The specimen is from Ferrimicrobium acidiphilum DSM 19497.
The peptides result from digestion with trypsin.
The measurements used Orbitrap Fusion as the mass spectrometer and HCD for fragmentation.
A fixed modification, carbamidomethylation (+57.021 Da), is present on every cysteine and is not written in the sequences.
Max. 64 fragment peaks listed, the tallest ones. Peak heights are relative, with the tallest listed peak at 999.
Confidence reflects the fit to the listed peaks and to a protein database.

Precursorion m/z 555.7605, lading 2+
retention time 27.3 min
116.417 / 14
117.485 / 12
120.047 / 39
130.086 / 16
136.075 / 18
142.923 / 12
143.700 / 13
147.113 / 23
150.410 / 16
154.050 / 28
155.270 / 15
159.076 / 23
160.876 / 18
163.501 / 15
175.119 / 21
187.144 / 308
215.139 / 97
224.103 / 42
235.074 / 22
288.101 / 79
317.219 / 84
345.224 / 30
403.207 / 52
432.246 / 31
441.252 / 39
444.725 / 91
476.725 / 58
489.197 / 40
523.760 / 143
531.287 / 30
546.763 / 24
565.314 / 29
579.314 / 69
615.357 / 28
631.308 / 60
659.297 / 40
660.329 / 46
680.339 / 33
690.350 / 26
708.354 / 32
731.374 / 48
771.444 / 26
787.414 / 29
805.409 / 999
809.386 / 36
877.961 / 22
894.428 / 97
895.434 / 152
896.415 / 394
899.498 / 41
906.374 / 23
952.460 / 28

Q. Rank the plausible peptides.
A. ASM[+15.9949]PEFDGLK
Confidence: 99%
Next best: none

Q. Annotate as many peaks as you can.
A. y1-NH3 = 130.086, y1 = 147.113, b2 = 159.076, int SM[+15.9949] = 235.074, b3-H2O = 288.101, y3 = 317.219, y7++ = 403.207, y4 = 432.246, y8-CH4SO++ = 444.725, y8++ = 476.725, int PEFD = 489.197, parent-CH4SO++ = 523.760, y5 = 579.314, y6-H2O = 690.350, y6 = 708.354, y7 = 805.409

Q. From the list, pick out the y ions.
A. y1, y3, y4, y5, y6, y7 and y8.

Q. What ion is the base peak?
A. What appears at m/z 805.409 is y7, namely the last 7 residues (PEFDGLK), charge 1+.